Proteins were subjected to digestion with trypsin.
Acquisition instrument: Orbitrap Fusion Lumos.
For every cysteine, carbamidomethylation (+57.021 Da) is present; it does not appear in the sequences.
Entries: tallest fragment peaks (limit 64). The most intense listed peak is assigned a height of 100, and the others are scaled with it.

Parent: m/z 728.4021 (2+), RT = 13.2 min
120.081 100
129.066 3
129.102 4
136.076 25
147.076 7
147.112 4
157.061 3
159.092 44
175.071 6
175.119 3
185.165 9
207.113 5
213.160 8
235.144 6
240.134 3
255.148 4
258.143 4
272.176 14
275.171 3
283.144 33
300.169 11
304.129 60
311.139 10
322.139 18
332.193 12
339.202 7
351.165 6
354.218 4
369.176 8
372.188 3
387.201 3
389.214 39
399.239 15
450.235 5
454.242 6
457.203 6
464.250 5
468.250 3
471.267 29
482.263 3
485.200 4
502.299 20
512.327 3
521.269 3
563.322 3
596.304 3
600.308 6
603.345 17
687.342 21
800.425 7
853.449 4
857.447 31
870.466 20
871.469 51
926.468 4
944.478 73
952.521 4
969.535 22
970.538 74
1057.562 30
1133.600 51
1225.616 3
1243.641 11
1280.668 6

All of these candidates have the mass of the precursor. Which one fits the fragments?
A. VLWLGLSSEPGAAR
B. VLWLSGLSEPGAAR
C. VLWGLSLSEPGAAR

B = VLWLSGLSEPGAAR. How many b and y ions match? 10 for A, 12 for B and 9 for C.

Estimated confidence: 99%
Labelled peaks: 944.478 -> y10, 159.092 -> immonium W, 857.447 -> y9, 1057.562 -> y11, 471.267 -> y5, 687.342 -> y7, 399.239 -> b3, 1243.641 -> y12, 300.169 -> y3-NH3, 185.165 -> a2, 213.160 -> b2, 800.425 -> y8, 600.308 -> y6, 454.242 -> y5-NH3, 258.143 -> int(LSG), 926.468 -> y10-H2O, 175.119 -> y1, 240.134 -> int(LSG-H2O), 387.201 -> int(WLS), 512.327 -> b4